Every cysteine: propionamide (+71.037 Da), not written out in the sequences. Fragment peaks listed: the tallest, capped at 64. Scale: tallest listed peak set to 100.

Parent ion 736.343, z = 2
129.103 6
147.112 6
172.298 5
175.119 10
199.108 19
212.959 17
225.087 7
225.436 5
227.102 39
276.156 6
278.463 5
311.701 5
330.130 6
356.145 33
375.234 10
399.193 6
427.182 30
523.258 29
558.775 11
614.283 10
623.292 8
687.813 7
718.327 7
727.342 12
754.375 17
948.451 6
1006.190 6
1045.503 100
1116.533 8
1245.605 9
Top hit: PEEAPGHSYESLR [very strong]
PTMs: none
Molecular formula: C63H94N18O23
Monoisotopic mass: 1470.6739 Da
Matched intensity: 80%
Backbone bonds with an ion: 8 of 12
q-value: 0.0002
Species: Bos taurus
Neutral mass: 1470.671 Da
Termini: one end was not made by the enzyme
Marked peaks: 175.119 is y1, 375.234 is y3, 754.375 is y6, 948.451 is y8, 1045.503 is y9, 523.258 is y9++, 1116.533 is y10, 558.775 is y10++, 623.292 is y11++, 687.813 is y12++, 227.102 is b2, 356.145 is b3, 427.182 is b4, 614.283 is y11-H2O++, 199.108 is a2, 727.342 is parent-H2O++, 330.130 is int. EEA

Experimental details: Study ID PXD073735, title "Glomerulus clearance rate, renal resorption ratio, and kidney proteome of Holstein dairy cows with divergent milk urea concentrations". The sample is from Bos taurus. Proteins were digested with trypsin. Which instrument? Q Exactive HF.